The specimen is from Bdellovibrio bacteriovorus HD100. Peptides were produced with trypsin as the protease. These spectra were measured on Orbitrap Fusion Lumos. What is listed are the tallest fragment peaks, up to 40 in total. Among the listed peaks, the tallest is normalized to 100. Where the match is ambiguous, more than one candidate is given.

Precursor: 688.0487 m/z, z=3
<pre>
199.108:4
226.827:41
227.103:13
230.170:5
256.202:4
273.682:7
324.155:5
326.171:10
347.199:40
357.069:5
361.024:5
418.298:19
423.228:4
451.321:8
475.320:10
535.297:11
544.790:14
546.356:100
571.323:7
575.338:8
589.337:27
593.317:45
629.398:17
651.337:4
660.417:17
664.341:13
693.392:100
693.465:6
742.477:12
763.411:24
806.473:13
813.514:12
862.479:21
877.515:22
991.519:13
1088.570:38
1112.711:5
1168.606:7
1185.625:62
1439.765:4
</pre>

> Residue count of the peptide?
Length: 16 residues.

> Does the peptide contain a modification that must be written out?
Yes, this peptide carries a TMTpro tag on the N-terminus and oxidation on M4.

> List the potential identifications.
  [TMTpro]-LGAM[Oxidation]IAPPEVVEVFNR	0.99

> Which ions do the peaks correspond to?
y4: 535.297
y5: 664.341
y6: 763.411
y7: 862.479
y8: 991.519
y9: 1088.570
y9^2+: 544.790
y10: 1185.625
y10^2+: 593.317
b1: 418.298
b2: 475.320
b3: 546.356
b4: 693.392
b5: 806.473
b6: 877.515
y7-17^2+: 423.228
y10-17: 1168.606
b4-64: 629.398
b5-64: 742.477
b6-64: 813.514
internal PE-28: 199.108
internal PE: 227.103
internal PPE: 324.155
internal PEV: 326.171
internal PPEVVE: 651.337

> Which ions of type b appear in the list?
b1, b2, b3, b4, b5 and b6.

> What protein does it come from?
Histidinol-phosphate aminotransferase (hisC, P60998), residues 238 to 253.